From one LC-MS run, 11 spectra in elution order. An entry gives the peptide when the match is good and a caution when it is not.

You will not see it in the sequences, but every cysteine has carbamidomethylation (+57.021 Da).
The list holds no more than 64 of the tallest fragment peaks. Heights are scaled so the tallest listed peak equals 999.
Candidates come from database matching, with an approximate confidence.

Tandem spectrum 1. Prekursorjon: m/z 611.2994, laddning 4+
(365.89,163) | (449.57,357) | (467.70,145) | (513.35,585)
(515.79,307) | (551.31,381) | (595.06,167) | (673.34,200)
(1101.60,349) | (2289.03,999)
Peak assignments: y4 = 513.35, y10²⁺ = 515.79, y11 = 1101.60, y11²⁺ = 551.31, y13²⁺ = 673.34
Interpretation: SEILHSSNNDPM(ox)ASGSASQPLKR (uncertain, 60%)

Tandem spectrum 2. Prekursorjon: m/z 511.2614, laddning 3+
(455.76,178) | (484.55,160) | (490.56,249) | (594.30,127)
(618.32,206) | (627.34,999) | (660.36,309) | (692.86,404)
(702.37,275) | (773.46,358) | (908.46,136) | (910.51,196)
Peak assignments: y6 = 660.36, y7 = 773.46, y8 = 910.51, y8²⁺ = 455.76, y12²⁺ = 627.34, y13²⁺ = 692.86, y12-H2O²⁺ = 618.32
Interpretation: FMGANTHLSVQQAK (probable, 90%)
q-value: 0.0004

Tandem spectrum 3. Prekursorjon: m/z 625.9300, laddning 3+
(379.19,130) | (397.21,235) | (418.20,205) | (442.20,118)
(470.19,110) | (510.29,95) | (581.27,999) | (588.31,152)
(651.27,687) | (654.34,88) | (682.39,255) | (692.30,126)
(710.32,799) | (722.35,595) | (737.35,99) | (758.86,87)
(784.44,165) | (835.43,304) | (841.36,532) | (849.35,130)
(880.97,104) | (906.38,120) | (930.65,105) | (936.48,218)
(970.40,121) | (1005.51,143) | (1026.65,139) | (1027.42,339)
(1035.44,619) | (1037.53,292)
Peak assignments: y3 = 418.20, y4 = 581.27, y5 = 710.32, y6 = 841.36, y7 = 970.40, y8 = 1027.42, b5 = 651.27, b8 = 906.38, b9 = 1035.44, y5-H2O = 692.30, b4-H2O = 470.19
Interpretation: KDEDYPTGEMEYENR (secure, 99%)
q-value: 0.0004

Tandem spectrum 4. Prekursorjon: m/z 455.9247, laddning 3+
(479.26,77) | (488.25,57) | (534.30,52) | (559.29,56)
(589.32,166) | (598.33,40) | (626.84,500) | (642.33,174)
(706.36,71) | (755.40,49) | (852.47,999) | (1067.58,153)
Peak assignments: y4 = 479.26, y5 = 642.33, y6 = 755.40, y7 = 852.47, y9 = 1067.58, y9²⁺ = 534.30, y10²⁺ = 598.33, y11²⁺ = 626.84, y10-H2O²⁺ = 589.32, int(PIYNA) = 559.29, int(PIYNAF) = 706.36
Interpretation: LGQSKPIYNAFK (secure, 99%)
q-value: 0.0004

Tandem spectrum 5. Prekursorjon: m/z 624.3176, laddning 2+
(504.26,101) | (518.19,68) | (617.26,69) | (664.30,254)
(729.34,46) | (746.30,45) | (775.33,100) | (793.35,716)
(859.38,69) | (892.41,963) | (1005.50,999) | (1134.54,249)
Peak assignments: y4 = 504.26, y5 = 664.30, y6 = 793.35, y7 = 892.41, y8 = 1005.50, y9 = 1134.54, b7 = 859.38, y6-H2O = 775.33, int(ECDL) = 518.19
Interpretation: LEIVECDLEK (secure, 99%)
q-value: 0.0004

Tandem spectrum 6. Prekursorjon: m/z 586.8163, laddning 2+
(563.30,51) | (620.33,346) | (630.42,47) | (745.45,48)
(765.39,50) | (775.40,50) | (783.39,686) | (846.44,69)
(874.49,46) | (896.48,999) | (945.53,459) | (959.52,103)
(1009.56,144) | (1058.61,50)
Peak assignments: y5 = 563.30, y6 = 620.33, y7 = 783.39, y8 = 896.48, y9 = 1009.56, y7-H2O = 765.39
Interpretation: YLLYGDISTK (secure, 99%)
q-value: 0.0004

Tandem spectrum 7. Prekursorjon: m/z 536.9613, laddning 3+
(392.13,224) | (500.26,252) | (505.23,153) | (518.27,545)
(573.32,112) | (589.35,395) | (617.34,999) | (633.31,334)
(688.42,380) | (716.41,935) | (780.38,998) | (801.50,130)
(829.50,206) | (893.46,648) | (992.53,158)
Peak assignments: y5 = 633.31, y6 = 780.38, y7 = 893.46, y8 = 992.53, b4 = 518.27, b5 = 617.34, b6 = 716.41, b7 = 829.50, b4-H2O = 500.26, a5 = 589.35, a6 = 688.42, a7 = 801.50, int(LFDE) = 505.23
Interpretation: RPYTVVLFDEIEK (probable, 90%)
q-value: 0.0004

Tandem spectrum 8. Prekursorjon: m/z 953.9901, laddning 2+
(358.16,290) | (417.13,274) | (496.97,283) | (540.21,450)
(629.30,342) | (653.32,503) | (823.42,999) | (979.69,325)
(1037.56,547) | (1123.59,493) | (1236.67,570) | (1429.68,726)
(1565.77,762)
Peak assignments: y5 = 653.32, y7 = 823.42, y9 = 1037.56, y14 = 1565.77, int(LED) = 358.16
Interpretation: VLEDGDLQTLGIIDYDK (probable, 90%)
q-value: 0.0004

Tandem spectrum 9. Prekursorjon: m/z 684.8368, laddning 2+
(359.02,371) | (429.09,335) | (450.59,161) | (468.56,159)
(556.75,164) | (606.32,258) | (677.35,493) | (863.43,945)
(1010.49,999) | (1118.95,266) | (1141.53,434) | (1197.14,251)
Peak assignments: y6 = 606.32, y7 = 677.35, y8 = 863.43, y9 = 1010.49, y10 = 1141.53
Interpretation: GGIMFWADSIGSK (probable, 90%)
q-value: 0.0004

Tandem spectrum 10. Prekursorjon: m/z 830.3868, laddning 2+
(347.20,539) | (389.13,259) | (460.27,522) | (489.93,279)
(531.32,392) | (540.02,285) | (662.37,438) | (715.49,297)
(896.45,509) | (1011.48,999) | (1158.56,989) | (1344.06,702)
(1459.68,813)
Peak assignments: y3 = 347.20, y4 = 460.27, y5 = 531.32, y8 = 896.45, y9 = 1011.48, y10 = 1158.56
Interpretation: LSGDEFDSFMALAEK (probable, 90%)
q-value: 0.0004

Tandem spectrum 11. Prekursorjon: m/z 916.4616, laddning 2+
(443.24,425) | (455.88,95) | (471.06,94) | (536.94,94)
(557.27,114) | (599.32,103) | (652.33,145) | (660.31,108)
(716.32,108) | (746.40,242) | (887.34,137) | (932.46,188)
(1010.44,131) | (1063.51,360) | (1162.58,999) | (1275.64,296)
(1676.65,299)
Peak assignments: y4 = 443.24, y6 = 599.32, y7 = 746.40, y9 = 932.46, y10 = 1063.51, y11 = 1162.58, y12 = 1275.64, b5 = 557.27, b6-H2O = 652.33
Interpretation: EAIDQIVMADFGVPGNR (probable, 90%)
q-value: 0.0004

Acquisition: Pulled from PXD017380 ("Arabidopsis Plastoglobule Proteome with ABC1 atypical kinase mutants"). Source species: Arabidopsis thaliana. Proteins were subjected to digestion with trypsin. Acquisition was done on Q Exactive.